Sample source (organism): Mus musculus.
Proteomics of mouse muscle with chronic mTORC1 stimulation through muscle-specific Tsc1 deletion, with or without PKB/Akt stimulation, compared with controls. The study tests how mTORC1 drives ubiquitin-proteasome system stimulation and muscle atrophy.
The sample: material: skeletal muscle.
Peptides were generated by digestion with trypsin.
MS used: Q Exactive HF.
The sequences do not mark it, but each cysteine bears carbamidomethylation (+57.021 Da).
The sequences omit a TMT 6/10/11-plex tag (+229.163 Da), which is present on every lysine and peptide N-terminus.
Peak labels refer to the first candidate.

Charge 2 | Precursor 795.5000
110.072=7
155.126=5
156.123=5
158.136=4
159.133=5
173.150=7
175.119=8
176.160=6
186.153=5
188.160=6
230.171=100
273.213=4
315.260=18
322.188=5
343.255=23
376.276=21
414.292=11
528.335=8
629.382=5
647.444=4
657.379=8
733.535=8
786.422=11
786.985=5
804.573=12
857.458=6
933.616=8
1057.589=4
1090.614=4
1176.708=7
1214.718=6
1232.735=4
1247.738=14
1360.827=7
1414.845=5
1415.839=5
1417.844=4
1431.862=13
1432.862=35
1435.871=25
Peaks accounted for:
230.171	whole tag
315.260	a1
343.255	b1
376.276	y1
414.292	b2
528.335	b3
629.382	a4
657.379	b4
733.535	y2
786.422	b5
786.985	p-NH3^2
804.573	y3
857.458	b6
933.616	y4
1176.708	y6
1214.718	b7
1247.738	y7
Likeliest peptide: LANEEAKK
Confidence: 99%
Alternative assignments: none close
Modifications: only the fixed ones
Chemical formula: C62[13C]12H127N14[15N]3O20
Matched intensity: 60%
Cleavages seen: 7 of 7
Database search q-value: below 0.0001
From protein: Nebulin (Neb, A0A571BF58)
Species: Mus musculus
Neutral mass: 1588.985 Da
Order not shown by the fragments: none